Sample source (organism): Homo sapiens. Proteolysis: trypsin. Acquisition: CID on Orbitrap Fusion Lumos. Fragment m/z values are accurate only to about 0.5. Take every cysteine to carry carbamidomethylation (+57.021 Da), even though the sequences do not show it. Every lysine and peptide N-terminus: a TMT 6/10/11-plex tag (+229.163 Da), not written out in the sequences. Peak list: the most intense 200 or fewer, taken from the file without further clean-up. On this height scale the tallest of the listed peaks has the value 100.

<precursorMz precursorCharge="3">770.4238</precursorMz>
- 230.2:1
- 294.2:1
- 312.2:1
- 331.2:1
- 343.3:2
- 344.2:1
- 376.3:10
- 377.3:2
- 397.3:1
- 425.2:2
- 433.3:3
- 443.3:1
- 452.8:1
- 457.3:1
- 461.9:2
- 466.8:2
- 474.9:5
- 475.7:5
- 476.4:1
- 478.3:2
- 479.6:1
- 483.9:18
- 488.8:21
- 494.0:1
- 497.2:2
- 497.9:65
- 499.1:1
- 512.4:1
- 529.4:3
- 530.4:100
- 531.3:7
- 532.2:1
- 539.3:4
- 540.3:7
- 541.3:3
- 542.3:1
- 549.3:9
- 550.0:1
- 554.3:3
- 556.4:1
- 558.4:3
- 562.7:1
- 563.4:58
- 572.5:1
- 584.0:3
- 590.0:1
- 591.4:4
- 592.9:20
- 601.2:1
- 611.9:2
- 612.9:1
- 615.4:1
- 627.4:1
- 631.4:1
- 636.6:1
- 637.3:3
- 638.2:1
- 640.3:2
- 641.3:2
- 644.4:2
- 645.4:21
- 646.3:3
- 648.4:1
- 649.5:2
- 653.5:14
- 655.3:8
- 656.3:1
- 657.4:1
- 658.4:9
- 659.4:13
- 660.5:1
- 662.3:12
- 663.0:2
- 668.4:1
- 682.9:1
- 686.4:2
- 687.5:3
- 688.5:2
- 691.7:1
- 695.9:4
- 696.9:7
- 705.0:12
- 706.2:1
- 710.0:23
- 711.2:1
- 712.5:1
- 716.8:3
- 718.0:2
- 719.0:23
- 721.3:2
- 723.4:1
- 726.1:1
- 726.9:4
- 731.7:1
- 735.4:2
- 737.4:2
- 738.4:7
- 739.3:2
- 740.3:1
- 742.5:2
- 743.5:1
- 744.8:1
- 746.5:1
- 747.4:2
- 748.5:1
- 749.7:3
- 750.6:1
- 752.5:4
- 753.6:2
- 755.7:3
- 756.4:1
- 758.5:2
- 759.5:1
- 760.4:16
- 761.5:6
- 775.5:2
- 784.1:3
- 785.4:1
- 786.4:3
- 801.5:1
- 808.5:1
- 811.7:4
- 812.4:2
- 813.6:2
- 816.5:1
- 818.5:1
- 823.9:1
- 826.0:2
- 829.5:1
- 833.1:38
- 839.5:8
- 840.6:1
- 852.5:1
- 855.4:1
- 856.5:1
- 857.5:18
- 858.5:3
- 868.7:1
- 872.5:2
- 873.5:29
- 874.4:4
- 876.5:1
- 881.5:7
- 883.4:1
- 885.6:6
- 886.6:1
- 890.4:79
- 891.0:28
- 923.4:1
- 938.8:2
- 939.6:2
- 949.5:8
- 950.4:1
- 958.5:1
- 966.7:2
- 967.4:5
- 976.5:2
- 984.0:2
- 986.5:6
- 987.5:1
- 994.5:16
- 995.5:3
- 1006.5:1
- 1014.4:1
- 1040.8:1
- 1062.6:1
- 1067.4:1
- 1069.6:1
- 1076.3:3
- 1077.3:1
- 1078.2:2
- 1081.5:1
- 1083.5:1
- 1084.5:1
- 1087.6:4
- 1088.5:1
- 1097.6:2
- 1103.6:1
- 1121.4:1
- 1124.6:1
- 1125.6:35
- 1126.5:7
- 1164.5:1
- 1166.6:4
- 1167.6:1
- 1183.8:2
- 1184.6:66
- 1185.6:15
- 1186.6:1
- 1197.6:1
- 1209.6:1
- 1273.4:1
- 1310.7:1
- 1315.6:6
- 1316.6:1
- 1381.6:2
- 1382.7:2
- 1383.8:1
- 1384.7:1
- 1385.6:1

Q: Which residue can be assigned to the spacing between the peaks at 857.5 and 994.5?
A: For a gap of 137.0, the match is histidine (H), with residue mass 137.1.

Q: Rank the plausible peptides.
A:
- LSQTPTHMPTILDDPGK 99%

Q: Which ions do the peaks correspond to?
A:
- 530.4: y(3)
- 890.4: b(14)(2+)
- 1184.6: y(9)
- 497.9: b(7)(2+)
- 563.4: b(8)(2+)
- 833.1: b(13)(2+)
- 1125.6: b(8)
- 873.5: y(6)
- 710.0: b(11)-H2O(2+)
- 719.0: b(11)(2+)
- 488.8: b(7)-H2O(2+)
- 645.4: y(4)
- 592.9: y(9)(2+)
- 857.5: b(6)
- 760.4: y(5)
- 994.5: b(7)
- 1185.6: y(9) M+1
- 653.5: b(10)-H2O(2+)
- 659.4: b(4)
- 662.3: b(10)(2+)
- 376.3: y(1)
- 658.4: y(10)(2+)
- 839.5: b(6)-H2O
- 540.3: b(3)-H2O
- 1126.5: b(8) M+1
- 738.4: b(5)-H2O
- 531.3: y(3) M+1
- 986.5: y(7)
- 761.5: y(5) M+1
- 1315.6: y(10)
- 967.4: b(16)(2+)
- 874.4: y(6) M+1
- 1087.6: y(8)
- 726.9: y(11)(2+)
- 995.5: b(7) M+1
- 858.5: b(6) M+1
- 433.3: y(2)
- 558.4: b(3)
- 646.3: y(4) M+1
- 826.0: y(13)(2+)
- 611.9: b(9)(2+)
- 984.0: y(16)(2+)
- 377.3: y(1) M+1
- 739.3: b(5)-H2O M+1
- 987.5: y(7) M+1
- 660.5: b(4) M+1
- 1316.6: y(10) M+1
- 840.6: b(6)-H2O M+1
- 1088.5: y(8) M+1

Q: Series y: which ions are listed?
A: y1, y2, y3, y4, y5, y6, y7, y8, y9, y10, y11, y13 and y16.

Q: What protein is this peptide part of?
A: Ubiquitin carboxyl-terminal hydrolase 36 (USP36, Q9P275), residues 518 to 534.

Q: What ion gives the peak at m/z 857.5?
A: The ion observed at m/z 857.5 is b(6). It represents the first 6 residues (LSQTPT), charge 1+.

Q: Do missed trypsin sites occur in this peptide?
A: None were missed.